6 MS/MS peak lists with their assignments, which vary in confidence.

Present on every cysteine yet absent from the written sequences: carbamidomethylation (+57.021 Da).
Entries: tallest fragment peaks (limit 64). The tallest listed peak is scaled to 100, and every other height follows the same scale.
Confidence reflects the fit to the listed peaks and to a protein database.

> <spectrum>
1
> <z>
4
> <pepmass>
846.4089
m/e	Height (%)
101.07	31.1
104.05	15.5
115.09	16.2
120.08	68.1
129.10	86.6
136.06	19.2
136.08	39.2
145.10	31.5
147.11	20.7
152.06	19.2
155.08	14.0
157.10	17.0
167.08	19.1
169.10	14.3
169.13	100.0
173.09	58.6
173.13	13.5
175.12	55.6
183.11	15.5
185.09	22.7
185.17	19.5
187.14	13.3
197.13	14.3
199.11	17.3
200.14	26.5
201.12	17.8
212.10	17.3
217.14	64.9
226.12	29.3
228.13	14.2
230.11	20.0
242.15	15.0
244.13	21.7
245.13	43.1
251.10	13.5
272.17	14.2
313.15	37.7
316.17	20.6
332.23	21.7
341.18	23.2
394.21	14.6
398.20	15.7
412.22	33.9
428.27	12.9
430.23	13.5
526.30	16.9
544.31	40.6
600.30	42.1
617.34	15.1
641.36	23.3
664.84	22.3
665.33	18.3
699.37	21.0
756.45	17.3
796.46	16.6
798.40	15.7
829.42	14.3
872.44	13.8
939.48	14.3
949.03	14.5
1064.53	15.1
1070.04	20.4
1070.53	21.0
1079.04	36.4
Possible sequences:
1) TAASVPSSSLQVPSTQSSIQPQFDSLGSS[Phospho]PRR (0.65)
2) TAASVPSSSLQVPSTQSSIQPQFDS[Phospho]LGSSPRR (0.10)
3) TAASVPSSSLQVPSTQSSIQPQFDSLGS[Phospho]SPRR (0.10)
Peak labels, taking the likeliest candidate: 120.08 immonium F; 173.09 b2; 175.12 y1; 600.30 int PSSSLQ; 313.15 b4-H2O; 1079.04 y20-H3PO4²⁺; 412.22 b5-H2O; 145.10 a2; 101.07 immonium Q; 226.12 b3-H2O; 664.84 y12-H3PO4²⁺; 244.13 b3; 230.11 int AAS; 212.10 int AAS-H2O; 155.08 b2-H2O; 872.44 y16-H3PO4²⁺; 430.23 b5; 428.27 y3

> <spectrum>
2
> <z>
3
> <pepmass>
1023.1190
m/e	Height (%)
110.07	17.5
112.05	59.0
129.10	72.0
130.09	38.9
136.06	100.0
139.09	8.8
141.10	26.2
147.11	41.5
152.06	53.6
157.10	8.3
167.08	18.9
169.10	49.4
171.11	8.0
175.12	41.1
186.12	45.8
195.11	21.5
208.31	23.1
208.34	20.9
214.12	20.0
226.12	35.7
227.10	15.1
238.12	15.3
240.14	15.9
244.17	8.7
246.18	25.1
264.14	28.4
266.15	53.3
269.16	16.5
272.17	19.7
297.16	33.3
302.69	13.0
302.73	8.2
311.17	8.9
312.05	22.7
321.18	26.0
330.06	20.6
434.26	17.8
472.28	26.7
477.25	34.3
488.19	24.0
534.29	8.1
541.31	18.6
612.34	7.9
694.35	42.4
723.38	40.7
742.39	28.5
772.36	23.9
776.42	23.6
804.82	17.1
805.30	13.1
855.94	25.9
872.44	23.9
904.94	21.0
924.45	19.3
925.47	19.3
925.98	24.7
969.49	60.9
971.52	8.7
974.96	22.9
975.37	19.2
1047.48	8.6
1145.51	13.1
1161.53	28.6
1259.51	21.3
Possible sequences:
1) RYSDS[Phospho]TNAVANPPAPPAAAS[Phospho]PPPEDISSK (0.35)
2) RYSDST[Phospho]NAVANPPAPPAAAS[Phospho]PPPEDISSK (0.30)
3) RYS[Phospho]DSTNAVANPPAPPAAAS[Phospho]PPPEDISSK (0.25)
Peak labels, taking the likeliest candidate: 129.10 y1-H2O; 969.49 y9; 266.15 int PPA; 147.11 y1; 723.38 y15-H3PO4²⁺; 130.09 y1-NH3; 1161.53 b11-H3PO4; 321.18 y3; 855.94 y18-H3PO4²⁺; 488.19 b8²⁺; 772.36 y15²⁺; 872.44 y8; 1259.51 b11; 904.94 y18²⁺; 214.12 int AAA; 975.37 b8; 434.26 y4; 240.14 int PAA; 311.17 int PAAA; 1047.48 b10-H3PO4

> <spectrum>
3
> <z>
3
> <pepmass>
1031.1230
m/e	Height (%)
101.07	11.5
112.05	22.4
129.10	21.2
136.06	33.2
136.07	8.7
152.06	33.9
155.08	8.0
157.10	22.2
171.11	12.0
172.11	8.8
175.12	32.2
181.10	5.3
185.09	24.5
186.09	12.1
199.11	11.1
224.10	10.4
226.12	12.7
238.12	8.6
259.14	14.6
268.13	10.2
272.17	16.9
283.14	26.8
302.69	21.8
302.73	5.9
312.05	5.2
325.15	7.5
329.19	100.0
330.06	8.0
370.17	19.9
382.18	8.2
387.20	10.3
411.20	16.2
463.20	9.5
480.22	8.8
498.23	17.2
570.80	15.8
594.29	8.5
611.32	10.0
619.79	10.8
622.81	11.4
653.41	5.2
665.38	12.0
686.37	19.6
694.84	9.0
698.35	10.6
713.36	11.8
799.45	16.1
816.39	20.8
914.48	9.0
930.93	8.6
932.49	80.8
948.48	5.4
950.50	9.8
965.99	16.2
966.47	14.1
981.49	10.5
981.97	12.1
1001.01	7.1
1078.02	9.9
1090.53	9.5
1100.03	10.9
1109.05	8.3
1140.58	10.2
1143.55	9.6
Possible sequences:
1) SPGQQLSPTSPTGYS[Phospho]PTSPQYSPRT[Phospho]PGR (0.35)
2) SPGQQLSPTS[Phospho]PTGYSPTSPQYSPRT[Phospho]PGR (0.15)
3) SPGQQLSPTSPTGYSPTS[Phospho]PQYSPRT[Phospho]PGR (0.10)
4) SPGQQLSPTSPTGYS[Phospho]PTSPQYS[Phospho]PRTPGR (0.05)
Peak labels, taking the likeliest candidate: 329.19 y3; 175.12 y1; 283.14 int PGQ; 185.09 b2; 157.10 a2; 370.17 b4; 498.23 b5; 411.20 int PGQQ; 570.80 y10-H3PO4²⁺; 966.47 b10-NH3; 665.38 y6-H3PO4; 713.36 y13-H3PO4²⁺; 101.07 immonium Q; 619.79 y10²⁺; 698.35 b7; 224.10 b3-H2O; 1140.58 y10-H3PO4; 611.32 b6; 480.22 b5-H2O; 136.07 immonium Y; 594.29 b6-NH3; 382.18 y6²⁺

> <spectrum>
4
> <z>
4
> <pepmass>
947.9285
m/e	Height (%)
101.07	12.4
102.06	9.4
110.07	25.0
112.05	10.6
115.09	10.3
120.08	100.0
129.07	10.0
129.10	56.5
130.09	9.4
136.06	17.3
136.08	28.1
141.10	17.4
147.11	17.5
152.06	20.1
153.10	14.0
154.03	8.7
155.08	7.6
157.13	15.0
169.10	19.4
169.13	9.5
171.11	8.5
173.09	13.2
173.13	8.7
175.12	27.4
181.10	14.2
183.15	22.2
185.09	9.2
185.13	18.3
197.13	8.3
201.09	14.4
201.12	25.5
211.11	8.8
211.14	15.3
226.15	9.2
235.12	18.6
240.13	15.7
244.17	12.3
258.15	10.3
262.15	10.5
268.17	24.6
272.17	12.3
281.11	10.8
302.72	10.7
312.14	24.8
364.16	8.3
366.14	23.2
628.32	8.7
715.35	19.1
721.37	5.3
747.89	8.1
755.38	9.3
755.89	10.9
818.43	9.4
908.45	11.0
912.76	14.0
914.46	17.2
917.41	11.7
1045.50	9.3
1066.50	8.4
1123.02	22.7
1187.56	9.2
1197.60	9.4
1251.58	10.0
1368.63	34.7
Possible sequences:
1) LAT[Phospho]PMGSTTIPHEQPAGRPGAQGYSASGASDSSAAHSR (0.70)
2) LATPMGS[Phospho]TTIPHEQPAGRPGAQGYSASGASDSSAAHSR (0.10)
Peak labels, taking the likeliest candidate: 1368.63 y28²⁺; 136.08 immonium Y; 175.12 y1; 110.07 immonium H; 268.17 b3-H3PO4; 366.14 b3; 1123.02 y24²⁺; 715.35 y7; 185.13 b2; 157.13 a2; 912.76 y28³⁺; 101.07 immonium Q; 917.41 y9; 262.15 y2; 1251.58 y26²⁺; 102.06 immonium E; 628.32 y6; 364.16 int PHE

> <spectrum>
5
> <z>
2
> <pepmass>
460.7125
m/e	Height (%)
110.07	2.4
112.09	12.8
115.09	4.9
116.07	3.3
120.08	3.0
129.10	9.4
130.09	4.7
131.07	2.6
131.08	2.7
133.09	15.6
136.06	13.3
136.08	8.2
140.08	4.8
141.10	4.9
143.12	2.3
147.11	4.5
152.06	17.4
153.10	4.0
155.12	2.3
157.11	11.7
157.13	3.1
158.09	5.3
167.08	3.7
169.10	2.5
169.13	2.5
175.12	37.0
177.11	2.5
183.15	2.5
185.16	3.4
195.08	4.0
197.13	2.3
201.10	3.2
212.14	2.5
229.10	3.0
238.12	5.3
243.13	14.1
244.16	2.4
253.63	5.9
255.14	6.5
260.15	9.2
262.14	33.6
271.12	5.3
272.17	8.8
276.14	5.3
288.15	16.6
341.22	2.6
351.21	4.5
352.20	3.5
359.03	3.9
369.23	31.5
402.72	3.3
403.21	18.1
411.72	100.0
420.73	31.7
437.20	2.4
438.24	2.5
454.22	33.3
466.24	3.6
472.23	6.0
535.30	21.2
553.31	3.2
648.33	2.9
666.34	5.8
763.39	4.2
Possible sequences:
1) RMPS[Phospho]PPR (0.99)
Modifications: phosphorylation on S4; Intensity explained: 54%
Peak labels: 411.72 prec-H3PO4²⁺; 175.12 y1; 454.22 b4-H3PO4; 369.23 y3; 535.30 y5-H3PO4; 288.15 b2; 112.09 immonium R-NH3; 157.11 y1-H2O; 260.15 a2; 272.17 y2; 255.14 y2-NH3; 666.34 y6-H3PO4; 276.14 b5-H3PO4²⁺; 158.09 y1-NH3; 271.12 b2-NH3; 351.21 y3-H2O; 352.20 y3-NH3; 201.10 int MP-CO; 229.10 int MP; 648.33 b6-H3PO4; 438.24 y4-H3PO4

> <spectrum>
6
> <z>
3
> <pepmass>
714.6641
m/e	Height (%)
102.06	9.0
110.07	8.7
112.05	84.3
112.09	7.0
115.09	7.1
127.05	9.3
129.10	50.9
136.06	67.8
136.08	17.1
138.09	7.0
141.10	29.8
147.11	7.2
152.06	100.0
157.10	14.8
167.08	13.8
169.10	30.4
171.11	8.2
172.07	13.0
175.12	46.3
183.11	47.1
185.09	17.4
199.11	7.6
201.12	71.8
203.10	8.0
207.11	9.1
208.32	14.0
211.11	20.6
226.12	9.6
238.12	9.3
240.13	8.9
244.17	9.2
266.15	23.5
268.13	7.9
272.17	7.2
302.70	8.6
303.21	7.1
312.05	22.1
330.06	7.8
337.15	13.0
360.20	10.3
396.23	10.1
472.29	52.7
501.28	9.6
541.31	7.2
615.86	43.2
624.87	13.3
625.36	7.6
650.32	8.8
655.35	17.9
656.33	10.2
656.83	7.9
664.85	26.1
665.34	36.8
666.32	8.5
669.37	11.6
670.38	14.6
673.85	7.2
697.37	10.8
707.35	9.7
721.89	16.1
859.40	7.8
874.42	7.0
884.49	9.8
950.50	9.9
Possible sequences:
1) EVGNDSPSTTTATKNS[Phospho]PSLR (0.85)
Modifications: phosphorylation on S16; Intensity explained: 22%
Peak labels: 201.12 a2; 472.29 y4; 175.12 y1; 211.11 b2-H2O; 655.35 y6-H3PO4; 721.89 y14-H3PO4²⁺; 884.49 y8-H3PO4; 102.06 a1; 268.13 b3-H2O; 541.31 y5-H3PO4; 112.09 immonium R-NH3

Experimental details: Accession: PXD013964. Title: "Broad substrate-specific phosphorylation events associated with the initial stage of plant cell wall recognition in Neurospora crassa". The sample derives from Neurospora crassa. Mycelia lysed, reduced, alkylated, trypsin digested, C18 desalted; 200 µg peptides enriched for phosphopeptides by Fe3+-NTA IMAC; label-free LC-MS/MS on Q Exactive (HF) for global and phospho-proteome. Enzyme used for proteolysis: trypsin.